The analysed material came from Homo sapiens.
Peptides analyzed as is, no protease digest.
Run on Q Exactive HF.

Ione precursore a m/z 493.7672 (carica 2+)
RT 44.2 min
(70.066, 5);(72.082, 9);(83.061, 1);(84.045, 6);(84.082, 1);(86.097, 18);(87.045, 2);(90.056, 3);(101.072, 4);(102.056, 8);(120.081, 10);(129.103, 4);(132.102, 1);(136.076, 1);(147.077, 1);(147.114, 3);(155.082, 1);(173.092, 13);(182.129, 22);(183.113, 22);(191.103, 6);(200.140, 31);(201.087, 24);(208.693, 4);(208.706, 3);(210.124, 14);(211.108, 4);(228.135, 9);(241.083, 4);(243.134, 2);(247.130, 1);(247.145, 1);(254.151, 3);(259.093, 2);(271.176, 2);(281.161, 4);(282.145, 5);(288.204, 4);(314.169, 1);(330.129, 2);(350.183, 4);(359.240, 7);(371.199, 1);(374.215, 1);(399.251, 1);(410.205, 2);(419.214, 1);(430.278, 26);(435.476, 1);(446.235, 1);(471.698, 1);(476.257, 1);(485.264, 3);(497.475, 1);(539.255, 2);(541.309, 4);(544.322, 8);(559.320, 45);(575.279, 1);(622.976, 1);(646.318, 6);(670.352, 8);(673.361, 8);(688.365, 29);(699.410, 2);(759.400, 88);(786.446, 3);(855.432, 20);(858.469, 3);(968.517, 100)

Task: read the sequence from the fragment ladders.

Converting the precursor at m/z 493.7672 (2+) to neutral mass gives 985.520 Da.

Here is the y series, read from the C-terminus and starting from water plus a proton (19.018):
y1 132.102: +113.084 = L/I
y2 288.204: +156.102 = R
y3 359.240: +71.036 = A
y4 430.278: +71.038 = A
y5 559.320: +129.042 = E
y6 688.365: +129.045 = E
y7 759.400: +71.035 = A
y8 858.469: +99.069 = V
From the final y ion to the full peptide (MH+): 128.06 = Q

b series, N-terminal residue first, counted from a proton (1.007):
b2 228.135: +227.128 = a gap that could be A + R, or L/I + N, or Q + V
b(n) 855.432: +627.297 = a stretch that the mass alone does not identify
Last b ion to MH+ minus water: 113.08 = L/I

Answer: the peptide is QVAEEAARL, with calculated mass 985.519 Da. The masses do not tell L from I, so that choice is not read from the ladders.

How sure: almost certain, 99%
Peaks accounted for: y7 (759.400); y5 (559.320); a2 (200.140); y6 (688.365); y4 (430.278); int AE (201.087); b8 (855.432); imm. L/I (86.097); b2-H2O (210.124); int AE-CO (173.092); b2 (228.135); imm. V (72.082); y6-H2O (670.352); imm. E (102.056); y3 (359.240); imm. E-H2O (84.045); b3-NH3 (282.145); y2 (288.204); b2-NH3 (211.108); y5-H2O (541.309); a1 (101.072); b3-H2O (281.161); int EE-H2O (241.083); y8 (858.469); int EE (259.093); b4-H2O (410.205); int AEE (330.129); a3 (271.176); y1 (132.102); y7-H2O^2 (371.199); b8-H2O^2 (419.214)